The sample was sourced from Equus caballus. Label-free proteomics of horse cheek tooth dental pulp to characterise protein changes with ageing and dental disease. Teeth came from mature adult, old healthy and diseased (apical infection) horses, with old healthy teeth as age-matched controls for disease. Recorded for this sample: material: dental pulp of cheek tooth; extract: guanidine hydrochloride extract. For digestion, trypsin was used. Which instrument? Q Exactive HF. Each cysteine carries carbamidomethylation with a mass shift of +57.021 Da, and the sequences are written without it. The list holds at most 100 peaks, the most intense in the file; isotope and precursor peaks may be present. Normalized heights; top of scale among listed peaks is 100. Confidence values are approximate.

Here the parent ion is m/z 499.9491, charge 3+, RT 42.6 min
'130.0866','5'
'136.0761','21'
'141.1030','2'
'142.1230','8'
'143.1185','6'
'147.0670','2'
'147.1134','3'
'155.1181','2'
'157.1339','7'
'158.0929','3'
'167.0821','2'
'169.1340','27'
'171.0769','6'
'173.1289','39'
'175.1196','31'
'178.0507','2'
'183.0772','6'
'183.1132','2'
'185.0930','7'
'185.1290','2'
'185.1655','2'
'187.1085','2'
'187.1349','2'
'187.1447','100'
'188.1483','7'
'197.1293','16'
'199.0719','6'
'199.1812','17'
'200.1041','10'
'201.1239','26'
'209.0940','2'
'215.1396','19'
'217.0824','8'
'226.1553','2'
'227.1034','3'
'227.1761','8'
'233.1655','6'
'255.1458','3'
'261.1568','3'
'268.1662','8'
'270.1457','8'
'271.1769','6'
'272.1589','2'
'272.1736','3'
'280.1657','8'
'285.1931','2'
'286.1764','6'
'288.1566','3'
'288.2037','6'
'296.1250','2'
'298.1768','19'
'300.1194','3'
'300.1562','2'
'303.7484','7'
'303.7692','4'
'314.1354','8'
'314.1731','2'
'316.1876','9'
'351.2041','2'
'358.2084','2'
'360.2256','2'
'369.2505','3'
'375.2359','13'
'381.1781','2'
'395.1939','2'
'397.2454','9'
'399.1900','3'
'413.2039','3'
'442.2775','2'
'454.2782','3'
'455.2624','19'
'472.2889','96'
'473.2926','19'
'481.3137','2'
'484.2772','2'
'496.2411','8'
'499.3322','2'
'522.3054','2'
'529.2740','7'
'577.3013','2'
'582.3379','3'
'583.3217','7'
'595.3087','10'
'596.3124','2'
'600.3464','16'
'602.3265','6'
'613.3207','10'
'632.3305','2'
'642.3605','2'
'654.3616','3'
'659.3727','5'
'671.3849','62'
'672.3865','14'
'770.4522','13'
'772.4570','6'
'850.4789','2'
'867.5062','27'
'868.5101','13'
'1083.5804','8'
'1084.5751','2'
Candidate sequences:
- TITVSEPVAQPSIR | 0.99
Mods: none
Calculated mass: 1496.8199 Da
Explained intensity: 73%
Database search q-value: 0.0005
Precursor neutral mass: 1496.825 Da
Annotation:
158.0929: y1-NH3+
167.0821: int. PS-H2O
173.1289: int. TV-CO
175.1196: y1+
183.1132: int. TV-H2O
185.0930: int. PS
187.1085: int. VS
187.1447: a2+
188.1483: a2+ isotope
197.1293: b2-H2O+
199.0719: int. SE-H2O
200.1041: int. AQ
201.1239: int. TV
209.0940: int. EP-H2O
215.1396: b2+
217.0824: int. SE
227.1034: int. EP
268.1662: int. PVA
270.1457: int. TVS-H2O
271.1769: y2-NH3+
288.1566: int. TVS
288.2037: y2+
296.1250: int. SEP-H2O
298.1768: b3-H2O+
314.1354: int. SEP
316.1876: b3+
358.2084: y3-NH3+
375.2359: y3+
397.2454: b4-H2O+
413.2039: int. VSEP
454.2782: y4-H2O+
455.2624: y4-NH3+
472.2889: y4+
473.2926: y4+ isotope
484.2772: b5-H2O+
582.3379: y5-H2O+
583.3217: y5-NH3+
600.3464: y5+
613.3207: b6-H2O+
654.3616: y6-NH3+
671.3849: y6+
672.3865: y6+ isotope
770.4522: y7+
850.4789: y8-NH3+
867.5062: y8+
868.5101: y8+ isotope
1083.5804: y10+
1084.5751: y10+ isotope